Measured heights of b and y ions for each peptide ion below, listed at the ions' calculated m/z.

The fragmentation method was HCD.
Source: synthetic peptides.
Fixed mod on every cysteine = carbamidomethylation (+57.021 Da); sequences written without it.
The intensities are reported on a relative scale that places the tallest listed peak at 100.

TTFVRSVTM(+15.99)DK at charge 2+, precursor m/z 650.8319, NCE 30
147.113 100 y1+
203.103 45 b2+
262.140 72 y2+
350.171 11 b3+
409.175 36 y3+
510.223 42 y4+
549.784 57 y9++
600.308 15 y10++
605.341 26 b5+
692.373 9 b6+
696.323 13 y6+
791.441 47 b7+
852.424 13 y7+
892.489 60 b8+
1039.524 30 b9+
1098.561 34 y9+
1154.551 77 b10+

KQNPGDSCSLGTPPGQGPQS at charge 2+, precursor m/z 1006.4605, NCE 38
234.108 5 y2+
257.161 3 b2+
331.161 29 y3+
371.204 8 b3+
388.183 16 y4+
516.241 3 y5+
525.278 1 b5+
573.263 4 y6+
623.280 2 b12++
640.305 7 b6+
670.315 33 y7+
727.337 2 b7+
767.368 100 y8+
887.368 2 b8+
974.400 2 b9+
1087.484 2 b10+
1144.505 2 b11+
1245.553 4 b12+

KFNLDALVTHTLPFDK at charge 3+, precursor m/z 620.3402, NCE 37
147.113 28 y1+
262.140 36 y2+
276.171 7 b2+
390.214 4 b3+
409.208 14 y3+
429.229 12 y7++
451.261 1 b8++
479.753 6 y8++
501.785 1 b9++
503.298 5 b4+
506.261 100 y4+
529.287 3 y9++
570.314 5 b10++
585.830 1 y10++
618.325 11 b5+
619.345 21 y5+
620.838 9 b11++
621.348 11 y11++
677.380 3 b12++
678.862 2 y12++
689.362 18 b6+
720.393 22 y6+
735.404 2 y13++
802.446 20 b7+
857.452 14 y7+
901.514 8 b8+
958.499 18 y8+
1002.562 7 b9+
1057.568 8 y9+
1170.652 3 y10+
1241.689 3 y11+
1356.716 4 y12+

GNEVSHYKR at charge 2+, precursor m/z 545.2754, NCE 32
172.072 34 b2+
175.119 39 y1+
301.114 51 b3+
302.172 6 y4++
303.214 9 y2+
345.688 12 y5++
395.222 21 y6++
400.183 4 b4+
459.743 15 y7++
466.277 19 y3+
516.765 12 y8++
603.336 26 y4+
624.274 3 b6+
690.368 100 y5+
789.437 35 y6+
915.432 5 b8+
918.479 16 y7+

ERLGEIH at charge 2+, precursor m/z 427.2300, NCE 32
156.077 98 y1+
269.161 12 y2+
286.151 5 b2+
362.709 6 y6++
455.225 3 y4+
456.257 10 b4+
585.299 100 b5+
698.383 20 b6+

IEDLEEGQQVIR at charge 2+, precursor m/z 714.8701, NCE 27
175.119 27 y1+
243.134 65 b2+
288.203 23 y2+
358.161 100 b3+
387.271 15 y3+
471.245 16 b4+
479.751 3 y8++
515.330 20 y4+
536.293 3 y9++
593.807 3 y10++
600.288 14 b5+
643.389 11 y5+
658.328 4 y11++
700.410 85 y6+
729.330 7 b6+
786.352 2 b7+
829.453 100 y7+
914.410 4 b8+
958.495 95 y8+
1042.469 3 b9+
1071.579 28 y9+
1141.537 5 b10+
1186.606 87 y10+
1254.621 2 b11+
1315.649 15 y11+

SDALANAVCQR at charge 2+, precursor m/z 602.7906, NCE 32
175.119 8 y1+
203.066 32 b2+
274.103 90 b3+
303.178 6 y2+
387.187 12 b4+
458.225 6 b5+
463.208 30 y3+
562.277 36 y4+
572.267 2 b6+
633.314 32 y5+
643.305 5 b7+
747.357 80 y6+
818.394 100 y7+
931.478 15 y8+
1002.515 6 y9+

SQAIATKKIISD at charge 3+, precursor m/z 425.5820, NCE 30
134.045 37 y1+
216.098 70 b2+
221.077 93 y2+
287.135 20 b3+
334.161 7 y3+
352.221 3 y6++
400.219 2 b4+
402.745 15 y7++
438.263 62 y8++
494.806 26 y9++
530.324 100 y10++
575.340 19 y5+
594.353 9 y11++
703.435 17 y6+
804.483 18 y7+
875.520 35 y8+
988.604 3 y9+

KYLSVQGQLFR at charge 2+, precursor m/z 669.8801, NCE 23
175.119 10 y1+
292.166 25 b2+
322.187 6 y2+
405.250 27 b3+
435.271 6 y3+
467.759 2 y8++
492.282 9 b4+
524.301 5 y9++
591.350 22 b5+
605.833 17 y10++
620.352 36 y5+
719.409 16 b6+
748.410 57 y6+
847.478 27 y7+
904.489 3 b8+
934.510 84 y8+
1017.573 6 b9+
1047.595 100 y9+
1164.641 7 b10+
1210.658 74 y10+